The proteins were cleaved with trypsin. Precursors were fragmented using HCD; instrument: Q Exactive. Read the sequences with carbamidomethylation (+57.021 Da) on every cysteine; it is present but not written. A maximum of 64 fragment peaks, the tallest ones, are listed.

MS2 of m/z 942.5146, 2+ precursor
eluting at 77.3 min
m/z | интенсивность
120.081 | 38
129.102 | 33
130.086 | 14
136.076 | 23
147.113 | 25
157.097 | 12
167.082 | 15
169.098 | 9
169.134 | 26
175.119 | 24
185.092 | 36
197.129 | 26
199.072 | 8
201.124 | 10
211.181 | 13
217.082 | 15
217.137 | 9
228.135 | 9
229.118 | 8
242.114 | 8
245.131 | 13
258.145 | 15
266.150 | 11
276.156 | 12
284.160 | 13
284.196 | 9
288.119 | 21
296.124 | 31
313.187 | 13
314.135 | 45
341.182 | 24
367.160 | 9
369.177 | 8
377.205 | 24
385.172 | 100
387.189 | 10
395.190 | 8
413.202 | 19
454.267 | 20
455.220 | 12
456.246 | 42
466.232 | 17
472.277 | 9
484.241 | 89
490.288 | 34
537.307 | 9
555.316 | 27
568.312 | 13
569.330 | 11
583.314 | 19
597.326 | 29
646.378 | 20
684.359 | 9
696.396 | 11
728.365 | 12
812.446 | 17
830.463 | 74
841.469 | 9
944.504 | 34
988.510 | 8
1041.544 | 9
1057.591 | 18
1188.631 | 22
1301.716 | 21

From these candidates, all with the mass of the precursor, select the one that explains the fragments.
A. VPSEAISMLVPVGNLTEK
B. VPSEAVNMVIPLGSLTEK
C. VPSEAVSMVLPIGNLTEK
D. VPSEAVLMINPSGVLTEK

Option D: VPSEAVLMINPSGVLTEK. Matched fragment ions of the b and y series: 10 for A, 10 for B, 10 for C and 16 for D.

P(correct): 0.99
Annotation: 385.172 is internal PSEA | 484.241 is b5 | 830.463 is y8 | 314.135 is internal PSE | 456.246 is a5 | 185.092 is internal PS | 944.504 is y9 | 490.288 is y4 | 129.102 is y1-H2O | 296.124 is internal PSE-H2O | 597.326 is internal PSEAVL | 555.316 is a6 | 197.129 is b2 | 169.134 is a2 | 147.113 is y1 | 377.205 is y3 | 341.182 is internal PSGV | 1188.631 is y11 | 288.119 is internal SEA | 1301.716 is y12 | 646.378 is y6 | 454.267 is internal PSGVL | 583.314 is b6 | 413.202 is b4 | 1057.591 is y10 | 466.232 is b5-H2O | 812.446 is y8-H2O | 217.082 is internal SE | 167.082 is internal PS-H2O | 258.145 is y2-H2O | 130.086 is y1-NH3 | 245.131 is internal LM | 284.160 is b3 | 276.156 is y2 | 157.097 is internal GV | 266.150 is b3-H2O | 696.396 is b7 | 387.189 is internal SEAV | 284.196 is internal AVL | 228.135 is internal IN | 217.137 is internal LM-CO | 472.277 is y4-H2O | 199.072 is internal SE-H2O | 395.190 is b4-H2O | 242.114 is internal PSG